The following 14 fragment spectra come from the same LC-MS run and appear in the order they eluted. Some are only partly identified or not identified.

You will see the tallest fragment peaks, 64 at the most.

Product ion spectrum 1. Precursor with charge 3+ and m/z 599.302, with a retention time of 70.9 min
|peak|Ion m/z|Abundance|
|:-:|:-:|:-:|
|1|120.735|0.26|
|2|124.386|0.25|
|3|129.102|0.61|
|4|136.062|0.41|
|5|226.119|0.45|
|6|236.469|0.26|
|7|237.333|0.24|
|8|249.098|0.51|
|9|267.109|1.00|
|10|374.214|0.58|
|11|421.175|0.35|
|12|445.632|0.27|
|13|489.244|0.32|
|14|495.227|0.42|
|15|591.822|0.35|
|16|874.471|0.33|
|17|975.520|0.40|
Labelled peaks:
374.21 y3 +QAR
489.24 y4 +D
874.47 y8
975.52 y9 +T
267.11 b2 +(ac)-SH
495.23 b4 +VE
591.82 y11-18^2+
249.10 b2-18
226.12 int(PQ)
Top candidate: (ac)-SHVETPQTGSLKDQAR
Confidence: 90%
Other candidates: none found
Calculated mass: 1794.8860 Da
Cleavages seen: 6 of 15
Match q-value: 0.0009
Order not fixed by the main ion series: S1-H2, V3-E4, T5-Q7, G9-K12, Q14-R16

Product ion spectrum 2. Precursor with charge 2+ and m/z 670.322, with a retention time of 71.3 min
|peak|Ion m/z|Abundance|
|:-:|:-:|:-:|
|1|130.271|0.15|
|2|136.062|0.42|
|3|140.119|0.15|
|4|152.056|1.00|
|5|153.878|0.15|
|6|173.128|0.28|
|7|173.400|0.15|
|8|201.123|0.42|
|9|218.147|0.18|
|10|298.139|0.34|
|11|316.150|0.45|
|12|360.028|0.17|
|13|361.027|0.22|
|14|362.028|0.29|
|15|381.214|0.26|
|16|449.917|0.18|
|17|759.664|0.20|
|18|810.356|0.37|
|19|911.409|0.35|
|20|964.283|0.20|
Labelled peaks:
218.15 y2 +AK
381.21 y3 +Y
810.36 y7
911.41 y8 +T
201.12 b2 +LS
316.15 b3 +D
298.14 b3-18
173.13 a2
Top candidate: LSDLTGDQEYAK
Confidence: 99%
Other candidates: none found
Calculated mass: 1338.6303 Da
Cleavages seen: 6 of 11
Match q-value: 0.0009
Order not fixed by the main ion series: L1-S2, G6-E9, A11-K12

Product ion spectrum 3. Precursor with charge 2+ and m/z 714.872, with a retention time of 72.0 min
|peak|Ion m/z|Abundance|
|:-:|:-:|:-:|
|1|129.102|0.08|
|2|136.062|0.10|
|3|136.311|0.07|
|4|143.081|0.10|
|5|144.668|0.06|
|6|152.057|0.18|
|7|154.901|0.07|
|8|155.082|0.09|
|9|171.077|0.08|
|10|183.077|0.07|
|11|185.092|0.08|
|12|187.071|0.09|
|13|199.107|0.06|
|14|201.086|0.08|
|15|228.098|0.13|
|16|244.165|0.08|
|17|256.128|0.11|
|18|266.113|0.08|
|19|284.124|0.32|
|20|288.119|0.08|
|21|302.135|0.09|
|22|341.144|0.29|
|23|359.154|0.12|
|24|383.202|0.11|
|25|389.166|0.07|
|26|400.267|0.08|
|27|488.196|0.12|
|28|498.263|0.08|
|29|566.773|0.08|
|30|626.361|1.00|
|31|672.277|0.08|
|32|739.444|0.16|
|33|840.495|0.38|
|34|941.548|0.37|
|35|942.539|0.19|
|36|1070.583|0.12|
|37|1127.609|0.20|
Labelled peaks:
244.17 y2 +PK
400.27 y3 +R
626.36 y5 +PE
739.44 y6 +L
840.50 y7 +T
941.55 y8 +T
1070.58 y9 +E
1127.61 y10 +G
201.09 b2 +(ac)-AS
302.14 b3 +T
359.15 b4 +G
488.20 b5 +E
129.10 y1-18
183.08 b2-18
284.12 b3-18
341.14 b4-18
672.28 b7-18
187.07 int(GE)
288.12 int(TGE)
383.20 int(PER)
389.17 int(TGET)
Top candidate: (ac)-ASTGETTLPERPK
Confidence: 99%
Other candidates: none found
Calculated mass: 1427.7256 Da
Cleavages seen: 9 of 12
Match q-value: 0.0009
Order not fixed by the main ion series: A1-S2, P9-E10, P12-K13

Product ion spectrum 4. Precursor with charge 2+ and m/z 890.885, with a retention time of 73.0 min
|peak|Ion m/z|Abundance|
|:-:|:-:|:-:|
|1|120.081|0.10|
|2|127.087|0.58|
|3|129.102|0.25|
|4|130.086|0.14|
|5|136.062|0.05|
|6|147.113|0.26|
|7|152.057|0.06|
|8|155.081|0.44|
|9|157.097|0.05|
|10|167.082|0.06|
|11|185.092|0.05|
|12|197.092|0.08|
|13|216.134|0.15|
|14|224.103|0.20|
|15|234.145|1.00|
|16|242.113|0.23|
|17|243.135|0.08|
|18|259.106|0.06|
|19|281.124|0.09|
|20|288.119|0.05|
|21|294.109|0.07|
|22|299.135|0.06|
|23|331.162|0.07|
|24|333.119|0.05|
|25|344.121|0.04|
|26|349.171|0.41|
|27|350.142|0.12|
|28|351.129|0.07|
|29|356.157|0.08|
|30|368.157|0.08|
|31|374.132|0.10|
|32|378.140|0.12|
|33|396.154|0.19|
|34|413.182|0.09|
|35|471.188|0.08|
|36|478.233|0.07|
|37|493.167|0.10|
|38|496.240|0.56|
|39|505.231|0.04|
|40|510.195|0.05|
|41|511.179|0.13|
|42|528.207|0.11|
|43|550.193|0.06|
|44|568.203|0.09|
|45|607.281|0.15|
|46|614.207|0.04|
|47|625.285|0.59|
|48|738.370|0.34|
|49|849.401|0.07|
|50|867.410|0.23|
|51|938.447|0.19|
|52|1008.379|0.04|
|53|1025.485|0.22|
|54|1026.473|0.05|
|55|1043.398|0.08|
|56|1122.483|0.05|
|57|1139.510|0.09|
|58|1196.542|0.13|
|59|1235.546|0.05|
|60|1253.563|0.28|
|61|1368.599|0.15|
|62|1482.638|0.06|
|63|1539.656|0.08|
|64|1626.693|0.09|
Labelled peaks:
147.11 y1 +K
234.15 y2 +S
349.17 y3 +D
496.24 y4 +F
625.29 y5 +E
738.37 y6 +I
867.41 y7 +E
938.45 y8 +A
1025.49 y9 +S
1139.51 y10 +N
1196.54 y11 +G
1253.56 y12 +G
1368.60 y13 +D
1482.64 y14 +N
1539.66 y15 +G
1626.69 y16 +S
155.08 b2 +GP
242.11 b3 +S
299.14 b4 +G
413.18 b5 +N
528.21 b6 +D
1043.40 b12
129.10 y1-18
130.09 y1-17
216.13 y2-18
331.16 y3-18
478.23 y4-18
607.28 y5-18
849.40 y7-18
1122.48 y10-17
1235.55 y12-18
224.10 b3-18
281.12 b4-18
396.15 b5-17
510.20 b6-18
511.18 b6-17
568.20 b7-17
127.09 a2
157.10 int(PS-28)
167.08 int(PS-18)
185.09 int(PS)
243.14 int(EI)
259.11 int(SGN)
288.12 int(SAE)
344.12 int(GNDG)
356.16 int(PSGN)
374.13 int(SGND)
505.23 int(IEFD)
120.08 immonium F
Top candidate: GPSGNDGGNSAEIEFDSK
Confidence: 99%
Other candidates: none found
Calculated mass: 1779.7548 Da
Cleavages seen: 16 of 17
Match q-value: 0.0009
Order not fixed by the main ion series: G1-P2

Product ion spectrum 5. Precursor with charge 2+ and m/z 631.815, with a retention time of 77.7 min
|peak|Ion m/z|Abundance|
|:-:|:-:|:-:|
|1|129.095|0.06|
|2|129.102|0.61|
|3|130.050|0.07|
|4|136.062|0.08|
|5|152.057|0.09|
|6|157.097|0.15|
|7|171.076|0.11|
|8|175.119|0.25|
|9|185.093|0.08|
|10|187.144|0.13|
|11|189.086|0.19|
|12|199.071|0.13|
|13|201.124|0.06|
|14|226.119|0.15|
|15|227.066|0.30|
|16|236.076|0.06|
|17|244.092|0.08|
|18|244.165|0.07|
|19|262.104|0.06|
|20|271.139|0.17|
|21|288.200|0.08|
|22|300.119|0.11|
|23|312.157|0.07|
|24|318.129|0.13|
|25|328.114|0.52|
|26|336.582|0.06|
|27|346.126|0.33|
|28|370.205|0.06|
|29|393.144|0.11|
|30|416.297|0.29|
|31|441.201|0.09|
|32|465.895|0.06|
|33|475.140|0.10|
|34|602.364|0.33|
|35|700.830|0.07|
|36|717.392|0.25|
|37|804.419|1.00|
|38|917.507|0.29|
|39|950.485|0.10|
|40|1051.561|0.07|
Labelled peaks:
175.12 y1 +R
288.20 y2 +L
416.30 y3 +K
602.36 y5 +AD
717.39 y6 +D
804.42 y7 +S
917.51 y8 +L
130.05 b1 +(ac)-S
346.13 b3 +DT
227.07 b2-18
328.11 b3-18
441.20 b4-18
318.13 a3
201.12 int(LS)
Top candidate: (ac)-SDTLSDADKLR
Confidence: 50%
Other candidates: (ac)-SDTLSDADKIR (50%)

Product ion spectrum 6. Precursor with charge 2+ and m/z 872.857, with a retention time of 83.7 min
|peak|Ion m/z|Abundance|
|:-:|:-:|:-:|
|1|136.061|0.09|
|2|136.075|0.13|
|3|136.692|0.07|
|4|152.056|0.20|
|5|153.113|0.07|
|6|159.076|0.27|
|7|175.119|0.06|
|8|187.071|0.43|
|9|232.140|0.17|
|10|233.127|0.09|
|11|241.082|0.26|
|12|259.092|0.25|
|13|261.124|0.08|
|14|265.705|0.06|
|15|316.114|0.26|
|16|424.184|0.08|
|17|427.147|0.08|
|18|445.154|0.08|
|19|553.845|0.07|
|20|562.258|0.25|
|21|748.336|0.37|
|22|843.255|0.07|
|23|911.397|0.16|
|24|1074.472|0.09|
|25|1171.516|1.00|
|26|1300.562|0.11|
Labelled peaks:
175.12 y1 +R
232.14 y2 +G
562.26 y5 +SNE
748.34 y6 +W
911.40 y7 +Y
1074.47 y8 +Y
1171.52 y9 +P
1300.56 y10 +E
187.07 b2 +DA
316.11 b3 +E
445.15 b4 +E
427.15 b4-18
159.08 a2
233.13 int(PY-28)
241.08 int(EE-18)
259.09 int(EE)
261.12 int(PY)
424.18 int(PYY)
136.08 immonium Y
Top candidate: DAEEEPYYWSNEGR
Confidence: 99%
Other candidates: none found
Calculated mass: 1743.7013 Da
Cleavages seen: 10 of 13
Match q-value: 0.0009
Order not fixed by the main ion series: D1-A2, S10-E12

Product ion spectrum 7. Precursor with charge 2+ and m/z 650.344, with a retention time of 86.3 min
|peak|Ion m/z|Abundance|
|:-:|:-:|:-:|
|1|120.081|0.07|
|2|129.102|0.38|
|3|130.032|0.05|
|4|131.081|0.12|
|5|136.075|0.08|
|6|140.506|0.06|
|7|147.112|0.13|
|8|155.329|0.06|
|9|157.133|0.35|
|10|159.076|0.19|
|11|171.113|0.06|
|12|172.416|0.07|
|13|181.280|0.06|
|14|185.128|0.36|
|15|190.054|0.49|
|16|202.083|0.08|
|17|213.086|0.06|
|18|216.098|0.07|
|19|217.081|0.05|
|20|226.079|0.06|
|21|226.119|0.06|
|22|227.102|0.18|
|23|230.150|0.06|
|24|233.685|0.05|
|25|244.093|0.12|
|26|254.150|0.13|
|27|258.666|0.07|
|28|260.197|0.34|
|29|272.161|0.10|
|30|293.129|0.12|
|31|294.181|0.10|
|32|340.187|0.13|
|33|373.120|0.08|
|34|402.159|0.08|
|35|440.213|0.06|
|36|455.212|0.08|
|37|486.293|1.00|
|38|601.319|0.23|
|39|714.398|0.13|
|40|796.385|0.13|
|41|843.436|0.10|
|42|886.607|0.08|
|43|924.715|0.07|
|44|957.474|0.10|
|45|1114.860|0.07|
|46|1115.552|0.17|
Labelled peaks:
147.11 y1 +K
260.20 y2 +L
486.29 y4 +PE
601.32 y5 +D
714.40 y6 +I
843.44 y7 +E
957.47 y8 +N
1115.55 y10 +SA
185.13 b2 +IA
272.16 b3 +S
129.10 y1-18
254.15 b3-18
440.21 b5-17
796.39 b8-18
157.13 a2
131.08 int(AS-28)
159.08 int(AS)
213.09 int(DP)
216.10 int(NE-28)
227.10 int(PE)
244.09 int(NE)
340.19 int(PEL)
402.16 int(SANE)
455.21 int(EIDP)
Top candidate: IASANEIDPELK
Confidence: 99%
Other candidates: none found
Calculated mass: 1298.6718 Da
Cleavages seen: 9 of 11
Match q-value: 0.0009
Order not fixed by the main ion series: I1-A2, P9-E10

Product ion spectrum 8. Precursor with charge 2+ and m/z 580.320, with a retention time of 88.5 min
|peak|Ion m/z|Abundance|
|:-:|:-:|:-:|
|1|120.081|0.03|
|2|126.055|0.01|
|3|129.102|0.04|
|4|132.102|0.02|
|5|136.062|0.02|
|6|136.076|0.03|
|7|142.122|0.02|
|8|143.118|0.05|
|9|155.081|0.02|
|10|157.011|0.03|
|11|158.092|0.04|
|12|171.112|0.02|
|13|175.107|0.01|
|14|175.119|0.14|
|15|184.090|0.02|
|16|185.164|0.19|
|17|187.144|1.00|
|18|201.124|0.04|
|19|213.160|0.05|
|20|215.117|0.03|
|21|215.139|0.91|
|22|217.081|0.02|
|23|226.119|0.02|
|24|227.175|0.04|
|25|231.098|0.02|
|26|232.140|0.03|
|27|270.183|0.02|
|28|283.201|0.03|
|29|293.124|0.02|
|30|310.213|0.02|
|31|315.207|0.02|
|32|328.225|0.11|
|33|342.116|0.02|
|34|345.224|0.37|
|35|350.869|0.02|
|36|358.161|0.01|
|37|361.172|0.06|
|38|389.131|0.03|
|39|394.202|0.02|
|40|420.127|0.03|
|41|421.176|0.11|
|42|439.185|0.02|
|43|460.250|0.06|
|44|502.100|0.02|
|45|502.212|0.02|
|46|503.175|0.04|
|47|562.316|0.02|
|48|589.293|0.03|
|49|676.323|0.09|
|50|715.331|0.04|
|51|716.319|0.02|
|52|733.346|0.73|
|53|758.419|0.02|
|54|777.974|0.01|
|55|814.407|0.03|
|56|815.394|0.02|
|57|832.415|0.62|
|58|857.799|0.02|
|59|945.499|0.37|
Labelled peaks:
175.12 y1 +R
232.14 y2 +G
345.22 y3 +L
460.25 y4 +D
589.29 y5 +E
676.32 y6 +S
733.35 y7 +G
832.42 y8 +V
945.50 y9 +I
215.14 b2 +TL
328.23 b3 +I
158.09 y1-17
715.33 y7-18
716.32 y7-17
814.41 y8-18
815.39 y8-17
310.21 b3-18
187.14 a2
143.12 int(LG-28)
171.11 int(LG)
185.16 int(IV-28)
213.16 int(IV)
217.08 int(SE)
227.18 int(LI)
270.18 int(IVG)
358.16 int(EDL)
389.13 int(GSED)
Top candidate: TLIVGSEDLGR
Confidence: 99%
Other candidates: none found
Calculated mass: 1158.6245 Da
Cleavages seen: 9 of 10
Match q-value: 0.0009
Order not fixed by the main ion series: T1-L2

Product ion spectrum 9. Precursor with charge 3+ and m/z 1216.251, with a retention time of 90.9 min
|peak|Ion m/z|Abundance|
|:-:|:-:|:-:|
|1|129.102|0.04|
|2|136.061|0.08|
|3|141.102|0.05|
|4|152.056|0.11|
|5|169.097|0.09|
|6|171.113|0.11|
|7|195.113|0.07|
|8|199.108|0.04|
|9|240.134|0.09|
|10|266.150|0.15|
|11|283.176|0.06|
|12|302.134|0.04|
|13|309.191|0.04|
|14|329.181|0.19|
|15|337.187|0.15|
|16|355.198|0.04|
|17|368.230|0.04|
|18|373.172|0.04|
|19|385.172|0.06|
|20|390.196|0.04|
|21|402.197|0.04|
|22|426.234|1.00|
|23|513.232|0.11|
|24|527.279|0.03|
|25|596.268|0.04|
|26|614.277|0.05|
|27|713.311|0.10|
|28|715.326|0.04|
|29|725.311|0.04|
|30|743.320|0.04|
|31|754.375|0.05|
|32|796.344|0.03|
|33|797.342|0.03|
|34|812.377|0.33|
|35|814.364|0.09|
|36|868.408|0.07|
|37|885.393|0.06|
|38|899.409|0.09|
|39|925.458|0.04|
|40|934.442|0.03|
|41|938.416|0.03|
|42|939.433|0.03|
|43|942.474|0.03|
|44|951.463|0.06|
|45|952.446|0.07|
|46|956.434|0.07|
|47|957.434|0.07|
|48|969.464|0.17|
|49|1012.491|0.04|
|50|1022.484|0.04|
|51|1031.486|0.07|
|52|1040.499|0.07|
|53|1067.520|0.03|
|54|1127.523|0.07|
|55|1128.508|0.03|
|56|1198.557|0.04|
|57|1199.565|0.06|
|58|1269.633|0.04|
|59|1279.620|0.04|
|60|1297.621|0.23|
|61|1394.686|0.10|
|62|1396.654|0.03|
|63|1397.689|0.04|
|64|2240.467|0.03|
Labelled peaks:
329.18 y4
426.23 y5 +P
527.28 y6 +T
171.11 b2 +VA
1012.49 b10
1127.52 b11 +D
1198.56 b12 +A
1297.62 b13 +V
1394.69 b14 +P
1067.52 y22-18^2+
1279.62 b13-18
1269.63 a13
240.13 int(AAP)
266.15 int(PPA)
283.18 int(PGK)
302.13 int(TEA)
337.19 int(PPAA)
355.20 int(VPTG)
368.23 int(PAAK)
373.17 int(KED)
385.17 int(PTGE)
513.23 int(PTGEQ)
614.28 int(PTGEQT)
1199.57 b12 M+1
Top candidate: VAIDSPGKEDDAVPTGEQTEAAAPAAKEQENTPPAAA
Confidence: 85%
Other candidates: anything else (15%)
Calculated mass: 3645.7282 Da
Cleavages seen: 9 of 36
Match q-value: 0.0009
Order not fixed by the main ion series: V1-A2, I3-D10, T15-N31, P34-A37

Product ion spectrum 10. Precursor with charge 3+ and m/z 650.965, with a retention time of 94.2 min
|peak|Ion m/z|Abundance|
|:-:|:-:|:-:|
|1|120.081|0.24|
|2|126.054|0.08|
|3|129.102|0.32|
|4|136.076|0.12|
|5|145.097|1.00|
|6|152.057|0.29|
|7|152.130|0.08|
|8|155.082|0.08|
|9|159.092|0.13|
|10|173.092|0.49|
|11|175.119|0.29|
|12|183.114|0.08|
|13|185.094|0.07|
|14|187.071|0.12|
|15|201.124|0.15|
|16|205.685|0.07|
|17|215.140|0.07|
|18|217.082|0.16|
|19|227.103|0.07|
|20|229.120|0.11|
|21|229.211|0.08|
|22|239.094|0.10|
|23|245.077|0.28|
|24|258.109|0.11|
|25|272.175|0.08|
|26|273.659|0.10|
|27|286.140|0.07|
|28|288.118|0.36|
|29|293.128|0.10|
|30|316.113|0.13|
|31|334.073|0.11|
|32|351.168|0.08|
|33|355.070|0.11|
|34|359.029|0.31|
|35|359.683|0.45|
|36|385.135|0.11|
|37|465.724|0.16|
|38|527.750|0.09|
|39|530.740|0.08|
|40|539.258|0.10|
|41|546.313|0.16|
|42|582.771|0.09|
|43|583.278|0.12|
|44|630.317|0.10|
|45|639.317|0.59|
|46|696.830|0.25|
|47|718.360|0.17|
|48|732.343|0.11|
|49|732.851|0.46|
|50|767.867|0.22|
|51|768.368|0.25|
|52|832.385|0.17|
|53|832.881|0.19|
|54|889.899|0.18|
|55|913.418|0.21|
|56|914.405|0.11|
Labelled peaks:
175.12 y1 +R
546.31 y4 +QSR
273.66 y4^2+
718.36 y6 +GD
359.68 y6^2+
465.72 y8^2+ +PD
539.26 y9^2+ +F
582.77 y10^2+ +S
639.32 y11^2+ +L
696.83 y12^2+ +D
732.34 y13^2+ +A
767.87 y14^2+ +A
832.39 y15^2+ +E
889.90 y16^2+ +D
173.09 b2 +TA
288.12 b3 +D
351.17 y6-17^2+
913.42 y8-17
530.74 y9-17^2+
630.32 y11-18^2+
155.08 b2-18
145.10 a2
183.11 int(LS-18)
187.07 int(AD)
201.12 int(LS)
217.08 int(DE-28)
229.12 int(DL)
245.08 int(DE)
258.11 int(AAD)
316.11 int(ADE)
385.14 int(PDGD)
120.08 immonium F
768.37 y14^2+ M+1
832.88 y15^2+ M+1
Top candidate: TADEAADLSFPDGDQSRR
Confidence: 99%
Other candidates: none found
Calculated mass: 1949.8715 Da
Cleavages seen: 12 of 17
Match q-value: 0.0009
Order not fixed by the main ion series: T1-A2, P11-D12, G13-D14, Q15-R17

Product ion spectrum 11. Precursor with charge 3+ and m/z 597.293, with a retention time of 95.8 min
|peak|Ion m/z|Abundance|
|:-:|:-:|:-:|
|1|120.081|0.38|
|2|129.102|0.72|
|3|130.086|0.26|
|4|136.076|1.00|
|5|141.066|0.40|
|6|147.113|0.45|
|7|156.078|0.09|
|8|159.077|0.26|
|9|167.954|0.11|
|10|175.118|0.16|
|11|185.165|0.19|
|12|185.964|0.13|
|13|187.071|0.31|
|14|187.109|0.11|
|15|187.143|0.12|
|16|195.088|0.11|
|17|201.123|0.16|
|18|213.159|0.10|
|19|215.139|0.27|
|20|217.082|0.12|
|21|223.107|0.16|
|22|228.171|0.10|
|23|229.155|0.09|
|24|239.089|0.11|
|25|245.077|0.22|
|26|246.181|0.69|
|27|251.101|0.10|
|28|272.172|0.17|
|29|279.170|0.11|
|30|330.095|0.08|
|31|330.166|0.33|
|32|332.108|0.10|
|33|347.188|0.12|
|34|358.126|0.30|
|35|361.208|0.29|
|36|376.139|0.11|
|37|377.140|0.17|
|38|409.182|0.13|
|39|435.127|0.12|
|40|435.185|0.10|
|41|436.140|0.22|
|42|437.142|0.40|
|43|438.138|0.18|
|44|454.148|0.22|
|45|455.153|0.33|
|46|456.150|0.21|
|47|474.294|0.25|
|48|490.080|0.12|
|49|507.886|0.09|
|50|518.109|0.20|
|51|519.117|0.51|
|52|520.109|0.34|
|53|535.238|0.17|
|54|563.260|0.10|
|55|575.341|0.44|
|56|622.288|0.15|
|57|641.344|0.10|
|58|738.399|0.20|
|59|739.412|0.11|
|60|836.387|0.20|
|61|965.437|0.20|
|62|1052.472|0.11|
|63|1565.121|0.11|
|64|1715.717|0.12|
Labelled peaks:
147.11 y1 +K
246.18 y2 +V
361.21 y3 +D
474.29 y4 +L
575.34 y5 +T
738.40 y6 +Y
187.07 b2 +AD
622.29 b6
836.39 b8 +VD
965.44 b9 +E
1052.47 b10 +S
129.10 y1-18
130.09 y1-17
228.17 y2-18
229.16 y2-17
279.17 y5-18^2+
159.08 a2
330.17 int(TLD)
332.11 int(DES)
409.18 int(HGVD)
136.08 immonium Y
Top candidate: ADLQHGVDESYTLDVK
Confidence: 99%
Other candidates: none found
Calculated mass: 1788.8530 Da
Cleavages seen: 10 of 15
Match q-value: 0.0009
Order not fixed by the main ion series: A1-D2, L3-G6, V7-D8

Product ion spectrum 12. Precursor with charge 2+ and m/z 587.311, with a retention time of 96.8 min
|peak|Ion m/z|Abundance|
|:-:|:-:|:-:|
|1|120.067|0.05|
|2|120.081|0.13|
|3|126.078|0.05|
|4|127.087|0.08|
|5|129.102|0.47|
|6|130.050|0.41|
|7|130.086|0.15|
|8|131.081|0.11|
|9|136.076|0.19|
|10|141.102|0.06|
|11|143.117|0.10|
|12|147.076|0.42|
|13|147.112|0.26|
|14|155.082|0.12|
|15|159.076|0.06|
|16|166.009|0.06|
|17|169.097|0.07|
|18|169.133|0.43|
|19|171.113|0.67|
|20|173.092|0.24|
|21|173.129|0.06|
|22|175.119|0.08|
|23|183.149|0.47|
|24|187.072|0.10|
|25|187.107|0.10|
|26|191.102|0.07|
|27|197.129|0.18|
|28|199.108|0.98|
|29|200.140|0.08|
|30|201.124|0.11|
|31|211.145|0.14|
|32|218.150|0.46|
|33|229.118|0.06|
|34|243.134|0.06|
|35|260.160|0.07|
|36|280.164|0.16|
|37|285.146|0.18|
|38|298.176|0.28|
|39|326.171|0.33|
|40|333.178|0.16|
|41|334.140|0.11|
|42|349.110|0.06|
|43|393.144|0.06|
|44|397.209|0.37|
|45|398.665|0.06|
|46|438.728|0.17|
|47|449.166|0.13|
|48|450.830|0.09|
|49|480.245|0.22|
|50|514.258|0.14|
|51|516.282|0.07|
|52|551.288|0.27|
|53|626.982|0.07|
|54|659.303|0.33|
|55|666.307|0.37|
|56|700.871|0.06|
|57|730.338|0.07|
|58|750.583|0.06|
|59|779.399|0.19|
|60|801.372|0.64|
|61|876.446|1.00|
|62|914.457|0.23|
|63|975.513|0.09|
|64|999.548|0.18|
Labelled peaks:
147.11 y1 +K
218.15 y2 +A
333.18 y3 +D
480.25 y4 +F
551.29 y5 +A
666.31 y6 +D
779.40 y7 +I
876.45 y8 +P
438.73 y8^2+
975.51 y9 +V
199.11 b2 +TP
298.18 b3 +V
129.10 y1-18
130.09 y1-17
200.14 y2-18
201.12 y2-17
280.16 b3-18
171.11 a2
159.08 int(DA-28)
169.13 int(PV-28)
183.15 int(PI-28)
187.07 int(DA)
197.13 int(PV)
211.15 int(PI)
229.12 int(ID)
326.17 int(PID)
334.14 int(DAF)
397.21 int(PIDA)
449.17 int(DAFD)
659.30 int(PIDAFD)
120.08 immonium F
Top candidate: TPVPIDAFDAK
Confidence: 99%
Other candidates: none found
Calculated mass: 1172.6077 Da
Cleavages seen: 9 of 10
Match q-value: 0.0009
Order not fixed by the main ion series: T1-P2

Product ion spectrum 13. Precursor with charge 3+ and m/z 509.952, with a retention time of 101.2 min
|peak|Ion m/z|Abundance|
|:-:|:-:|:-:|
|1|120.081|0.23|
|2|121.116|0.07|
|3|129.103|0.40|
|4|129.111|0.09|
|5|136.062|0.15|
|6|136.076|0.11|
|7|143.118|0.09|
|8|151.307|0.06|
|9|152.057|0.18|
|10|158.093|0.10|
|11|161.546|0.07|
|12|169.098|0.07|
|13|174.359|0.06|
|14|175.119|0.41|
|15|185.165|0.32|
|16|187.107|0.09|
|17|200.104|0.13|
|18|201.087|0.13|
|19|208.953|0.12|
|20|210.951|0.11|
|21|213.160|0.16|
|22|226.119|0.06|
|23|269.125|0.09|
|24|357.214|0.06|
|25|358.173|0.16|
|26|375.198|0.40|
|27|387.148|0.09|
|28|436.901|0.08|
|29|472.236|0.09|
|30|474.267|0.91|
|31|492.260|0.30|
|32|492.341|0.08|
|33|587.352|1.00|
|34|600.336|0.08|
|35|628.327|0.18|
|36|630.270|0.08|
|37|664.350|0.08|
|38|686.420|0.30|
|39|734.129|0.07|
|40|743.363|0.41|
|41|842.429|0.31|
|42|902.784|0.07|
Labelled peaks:
175.12 y1 +R
375.20 y3 +AE
474.27 y4 +V
587.35 y5 +L
686.42 y6 +V
357.21 b3 +LKD
472.24 b4 +D
628.33 b6 +GV
743.36 b7 +D
842.43 b8 +V
158.09 y1-17
358.17 y3-17
600.34 a6
185.17 int(VL-28)
201.09 int(AE)
213.16 int(VL)
Top candidate: LKDDGVDVVLVAER
Confidence: 98%
Other candidates: none found
Calculated mass: 1526.8304 Da
Cleavages seen: 9 of 13
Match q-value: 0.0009
Order not fixed by the main ion series: L1-D3, G5-V6, A12-E13

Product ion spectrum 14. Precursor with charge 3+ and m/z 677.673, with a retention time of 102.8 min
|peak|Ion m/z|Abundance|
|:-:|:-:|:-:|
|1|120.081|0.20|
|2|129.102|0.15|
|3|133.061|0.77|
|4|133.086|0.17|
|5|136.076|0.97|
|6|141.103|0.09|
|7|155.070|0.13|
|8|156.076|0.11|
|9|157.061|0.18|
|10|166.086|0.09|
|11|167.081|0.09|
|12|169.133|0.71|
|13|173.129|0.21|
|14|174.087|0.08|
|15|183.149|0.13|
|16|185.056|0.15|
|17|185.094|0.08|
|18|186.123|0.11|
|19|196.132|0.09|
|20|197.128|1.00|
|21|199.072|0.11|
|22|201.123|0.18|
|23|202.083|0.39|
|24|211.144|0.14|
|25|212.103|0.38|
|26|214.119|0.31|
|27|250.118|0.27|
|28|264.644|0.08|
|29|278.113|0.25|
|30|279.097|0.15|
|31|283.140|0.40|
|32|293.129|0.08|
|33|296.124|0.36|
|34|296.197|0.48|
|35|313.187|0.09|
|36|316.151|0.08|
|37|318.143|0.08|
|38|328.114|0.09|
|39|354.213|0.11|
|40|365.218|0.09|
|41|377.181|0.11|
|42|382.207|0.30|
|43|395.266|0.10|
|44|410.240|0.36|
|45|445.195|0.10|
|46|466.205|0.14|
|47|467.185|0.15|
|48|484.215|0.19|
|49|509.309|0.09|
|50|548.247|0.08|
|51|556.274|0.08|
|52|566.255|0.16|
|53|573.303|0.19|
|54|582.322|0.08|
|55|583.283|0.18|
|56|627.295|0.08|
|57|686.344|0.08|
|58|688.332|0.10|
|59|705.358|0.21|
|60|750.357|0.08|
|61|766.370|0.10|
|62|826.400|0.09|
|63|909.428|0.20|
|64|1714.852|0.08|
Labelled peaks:
133.06 y1 +N
296.12 y2 +Y
705.36 y6
202.08 b2 +SN
484.22 b5 +PNA
583.28 b6 +V
278.11 y2-18
279.10 y2-17
688.33 y6-17
1714.85 y16-18
185.06 b2-17
466.21 b5-18
467.19 b5-17
566.26 b6-17
766.37 b8-17
174.09 a2
283.14 int(PNA)
296.20 int(VVP)
313.19 int(VVN)
316.15 int(DTV)
377.18 int(VNY)
382.21 int(PNAV)
395.27 int(VVPV)
410.24 int(PVVN)
445.20 int(SLED)
573.30 int(PVVNY)
582.32 int(PNAVSL)
136.08 immonium Y
Top candidate: SNPNAVSLEDTVVPVVNYN
Confidence: 90%
Other candidates: none found
Calculated mass: 2029.9956 Da
Cleavages seen: 6 of 18
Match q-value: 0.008
Order not fixed by the main ion series: S1-N2, P3-A5, S7-V13, P14-N17

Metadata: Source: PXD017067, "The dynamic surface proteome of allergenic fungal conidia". Sample conditions: strain: CEA10; material: resting conidia. The digesting enzyme was trypsin. Source instrument: Q Exactive.